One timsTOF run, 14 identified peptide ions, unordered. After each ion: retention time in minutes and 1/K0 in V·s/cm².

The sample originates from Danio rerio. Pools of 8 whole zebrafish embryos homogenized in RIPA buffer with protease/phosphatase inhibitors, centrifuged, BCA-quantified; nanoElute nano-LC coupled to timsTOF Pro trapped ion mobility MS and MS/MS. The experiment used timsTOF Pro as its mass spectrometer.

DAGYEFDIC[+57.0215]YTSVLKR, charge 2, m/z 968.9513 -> 1/K0 1.144, RT 63.9 min
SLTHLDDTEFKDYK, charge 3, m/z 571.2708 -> 1/K0 0.833, RT 63.8 min
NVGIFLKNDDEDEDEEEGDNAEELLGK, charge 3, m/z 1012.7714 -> 1/K0 0.979, RT 63.3 min
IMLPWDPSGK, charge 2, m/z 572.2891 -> 1/K0 0.841, RT 63.5 min
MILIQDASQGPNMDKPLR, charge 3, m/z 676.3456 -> 1/K0 0.902, RT 63.8 min
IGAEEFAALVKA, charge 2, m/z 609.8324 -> 1/K0 0.894, RT 63.0 min
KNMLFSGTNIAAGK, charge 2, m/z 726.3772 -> 1/K0 0.975, RT 62.7 min
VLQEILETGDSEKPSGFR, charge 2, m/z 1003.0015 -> 1/K0 1.188, RT 62.6 min
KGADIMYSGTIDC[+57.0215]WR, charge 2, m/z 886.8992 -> 1/K0 1.055, RT 62.8 min
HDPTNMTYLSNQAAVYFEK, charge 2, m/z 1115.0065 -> 1/K0 1.195, RT 63.3 min
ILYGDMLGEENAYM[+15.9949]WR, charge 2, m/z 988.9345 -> 1/K0 1.123, RT 63.0 min
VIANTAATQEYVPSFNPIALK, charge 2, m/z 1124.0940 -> 1/K0 1.212, RT 64.0 min
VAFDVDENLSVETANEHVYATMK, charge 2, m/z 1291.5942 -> 1/K0 1.327, RT 63.8 min
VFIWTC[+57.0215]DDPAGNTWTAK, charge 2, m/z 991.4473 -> 1/K0 1.128, RT 62.9 min